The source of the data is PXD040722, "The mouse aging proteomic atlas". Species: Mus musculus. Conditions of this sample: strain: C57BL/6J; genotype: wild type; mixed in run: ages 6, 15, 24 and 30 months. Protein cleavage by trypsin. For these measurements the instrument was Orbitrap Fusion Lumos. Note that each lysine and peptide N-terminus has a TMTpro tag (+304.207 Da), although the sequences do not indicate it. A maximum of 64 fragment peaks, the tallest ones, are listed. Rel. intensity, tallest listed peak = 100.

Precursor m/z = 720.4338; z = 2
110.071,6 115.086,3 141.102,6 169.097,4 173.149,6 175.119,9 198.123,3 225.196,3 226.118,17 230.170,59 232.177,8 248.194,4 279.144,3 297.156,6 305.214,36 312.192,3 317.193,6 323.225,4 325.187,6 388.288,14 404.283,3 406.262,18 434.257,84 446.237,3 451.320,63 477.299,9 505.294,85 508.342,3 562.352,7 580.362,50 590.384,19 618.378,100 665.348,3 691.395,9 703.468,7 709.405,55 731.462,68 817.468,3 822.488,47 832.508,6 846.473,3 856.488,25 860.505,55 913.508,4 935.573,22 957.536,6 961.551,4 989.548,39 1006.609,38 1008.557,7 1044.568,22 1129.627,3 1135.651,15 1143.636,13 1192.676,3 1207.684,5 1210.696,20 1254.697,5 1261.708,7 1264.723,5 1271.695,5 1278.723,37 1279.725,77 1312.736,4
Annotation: intact tag 305.214, a1 406.262, b1 434.257, y1 451.320, a2 477.299, b2 505.294, y2-H2O 562.352, y2 580.362, a3 590.384, b3 618.378, y3-H2O 691.395, a4 703.468, y3 709.405, b4 731.462, y4 822.488, a5 832.508, b5 860.505, y5 935.573, a6 961.551, b6 989.548, y6 1006.609
Call: EALLEEK
Certainty: 95%
Modifications: only the fixed ones | Molecular formula: C52[13C]14H112N10[15N]4O20 | Error: +0.1 ppm | Explained intensity: 65% | Bond coverage: 6 of 6 | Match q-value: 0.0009 | Observed mass: 1438.853 Da